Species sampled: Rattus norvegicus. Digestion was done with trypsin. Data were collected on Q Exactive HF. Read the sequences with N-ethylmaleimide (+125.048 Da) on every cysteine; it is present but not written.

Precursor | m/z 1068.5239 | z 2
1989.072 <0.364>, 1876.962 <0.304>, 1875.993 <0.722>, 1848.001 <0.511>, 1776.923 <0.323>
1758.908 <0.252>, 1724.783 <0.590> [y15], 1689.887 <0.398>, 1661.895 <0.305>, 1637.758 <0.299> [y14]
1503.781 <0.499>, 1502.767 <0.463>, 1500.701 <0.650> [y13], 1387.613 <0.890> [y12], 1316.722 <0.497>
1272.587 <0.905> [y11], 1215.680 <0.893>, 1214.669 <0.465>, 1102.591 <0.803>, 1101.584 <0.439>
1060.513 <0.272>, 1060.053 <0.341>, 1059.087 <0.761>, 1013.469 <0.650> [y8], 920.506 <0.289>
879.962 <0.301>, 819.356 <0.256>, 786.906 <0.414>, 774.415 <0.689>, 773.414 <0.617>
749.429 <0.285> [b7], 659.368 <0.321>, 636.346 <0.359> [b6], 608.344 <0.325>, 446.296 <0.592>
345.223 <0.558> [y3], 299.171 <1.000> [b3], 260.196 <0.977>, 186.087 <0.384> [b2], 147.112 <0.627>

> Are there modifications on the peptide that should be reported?
The answer is no.

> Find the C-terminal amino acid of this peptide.
R = arginine.

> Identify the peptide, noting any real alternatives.
NALISHLDGTTPVCEDIGR
How sure: 0.99
Likely interfering peptide: STTLRVDQSILTGESVSVIK (2+), giving 147.112 y1, 260.196 y2, 446.296 y4, 773.414 b7, 1101.584 b10, 1214.669 b11